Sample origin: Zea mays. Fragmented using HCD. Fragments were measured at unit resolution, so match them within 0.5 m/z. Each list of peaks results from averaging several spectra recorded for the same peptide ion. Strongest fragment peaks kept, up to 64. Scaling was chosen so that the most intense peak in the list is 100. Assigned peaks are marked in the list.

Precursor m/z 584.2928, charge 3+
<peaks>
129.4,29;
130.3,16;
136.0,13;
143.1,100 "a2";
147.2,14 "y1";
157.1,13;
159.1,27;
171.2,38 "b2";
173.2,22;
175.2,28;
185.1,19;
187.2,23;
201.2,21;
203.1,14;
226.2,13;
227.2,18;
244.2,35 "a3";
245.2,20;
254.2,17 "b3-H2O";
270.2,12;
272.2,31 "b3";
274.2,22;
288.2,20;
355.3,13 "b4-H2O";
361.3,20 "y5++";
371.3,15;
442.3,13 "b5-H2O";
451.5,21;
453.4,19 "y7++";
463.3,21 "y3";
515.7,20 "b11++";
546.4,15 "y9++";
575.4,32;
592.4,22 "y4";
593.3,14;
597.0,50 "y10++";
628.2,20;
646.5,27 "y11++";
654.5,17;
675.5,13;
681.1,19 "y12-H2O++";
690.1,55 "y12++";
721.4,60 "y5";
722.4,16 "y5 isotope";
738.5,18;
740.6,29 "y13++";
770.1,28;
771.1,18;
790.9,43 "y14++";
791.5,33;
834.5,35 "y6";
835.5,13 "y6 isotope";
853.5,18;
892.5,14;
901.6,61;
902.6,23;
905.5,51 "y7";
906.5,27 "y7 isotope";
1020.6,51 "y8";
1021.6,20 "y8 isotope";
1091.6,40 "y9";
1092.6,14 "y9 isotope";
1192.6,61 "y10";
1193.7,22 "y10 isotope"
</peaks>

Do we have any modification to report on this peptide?
Yes. The peptide carries the following: carbamidomethylation on C14.

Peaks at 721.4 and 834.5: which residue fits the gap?
Here the gap is 113.1, a match for leucine or isoleucine (L/I) with its residue mass of 113.1.

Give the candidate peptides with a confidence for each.
- AVTTSVTADAIEEC(cam)RK [0.99]

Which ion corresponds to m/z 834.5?
The peak at m/z 834.5 belongs to y6, i.e. the last 6 residues (IEECRK), charge 1+.

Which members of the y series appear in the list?
y1, y3, y4, y5, y6, y7, y8, y9, y10, y11, y12, y13 and y14.